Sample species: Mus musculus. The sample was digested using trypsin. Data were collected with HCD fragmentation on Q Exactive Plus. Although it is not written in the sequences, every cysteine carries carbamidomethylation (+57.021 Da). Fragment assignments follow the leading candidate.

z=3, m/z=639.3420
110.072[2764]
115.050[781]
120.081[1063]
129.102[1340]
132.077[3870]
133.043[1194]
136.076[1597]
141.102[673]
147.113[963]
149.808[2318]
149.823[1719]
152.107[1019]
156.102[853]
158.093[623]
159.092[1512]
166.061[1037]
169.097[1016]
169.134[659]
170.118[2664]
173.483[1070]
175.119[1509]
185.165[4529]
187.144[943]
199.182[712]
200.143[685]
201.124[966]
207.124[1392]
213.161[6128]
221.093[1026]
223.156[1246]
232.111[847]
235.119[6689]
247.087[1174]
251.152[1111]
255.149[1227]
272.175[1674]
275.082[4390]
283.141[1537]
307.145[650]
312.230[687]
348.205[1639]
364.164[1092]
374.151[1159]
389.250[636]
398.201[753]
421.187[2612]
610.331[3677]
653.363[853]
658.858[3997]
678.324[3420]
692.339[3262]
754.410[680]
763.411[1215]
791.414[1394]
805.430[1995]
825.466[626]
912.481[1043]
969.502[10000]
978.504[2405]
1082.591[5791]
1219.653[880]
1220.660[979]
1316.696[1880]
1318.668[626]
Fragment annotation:
110.072: Imm-H
133.043: Imm-C(cam)
136.076: Imm-Y
158.093: y(1)-NH3
175.119: y(1)
247.087: a(2)
275.082: b(2)
348.205: internal-LPH
374.151: b(3)
610.331: y(10)²⁺
653.363: y(4)
658.858: y(11)²⁺
754.410: y(5)
912.481: y(7)
969.502: y(8)
1082.591: y(9)
1219.653: y(10)
1220.660: y(10) 13C
1316.696: y(11)
Interpretation: NCVILPHIGSATYK[hydroxyisobutyryl]TR - moderate, 80%
Observed mass: 1915.004 Da